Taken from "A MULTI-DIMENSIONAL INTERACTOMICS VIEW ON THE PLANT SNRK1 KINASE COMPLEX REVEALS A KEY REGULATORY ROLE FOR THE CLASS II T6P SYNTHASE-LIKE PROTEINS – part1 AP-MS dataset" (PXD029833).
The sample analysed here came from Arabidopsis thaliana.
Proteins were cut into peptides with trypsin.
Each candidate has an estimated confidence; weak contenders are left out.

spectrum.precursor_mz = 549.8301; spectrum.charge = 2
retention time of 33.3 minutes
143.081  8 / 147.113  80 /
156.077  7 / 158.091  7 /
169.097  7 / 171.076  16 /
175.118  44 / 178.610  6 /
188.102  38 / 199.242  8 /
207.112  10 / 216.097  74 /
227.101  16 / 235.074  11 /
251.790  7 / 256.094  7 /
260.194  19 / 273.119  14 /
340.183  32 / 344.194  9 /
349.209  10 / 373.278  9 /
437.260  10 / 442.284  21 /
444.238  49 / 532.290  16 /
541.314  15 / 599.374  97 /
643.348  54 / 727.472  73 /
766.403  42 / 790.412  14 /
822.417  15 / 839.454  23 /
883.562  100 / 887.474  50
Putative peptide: NTGVKPEILK, 0.99
Modified residues: none; Precursor error: +1.1 ppm; Cleavages seen: 7 of 9; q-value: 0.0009; Measured neutral mass: 1097.646 Da
Interpreted peaks:
147.113,y1
188.102,a2
216.097,b2
227.101,internal PE
256.094,b3-NH3
260.194,y2
273.119,b3
340.183,internal PEI
373.278,y3
442.284,y8 2+
541.314,precursor-NH3 2+
599.374,y5
727.472,y6
839.454,b8
883.562,y8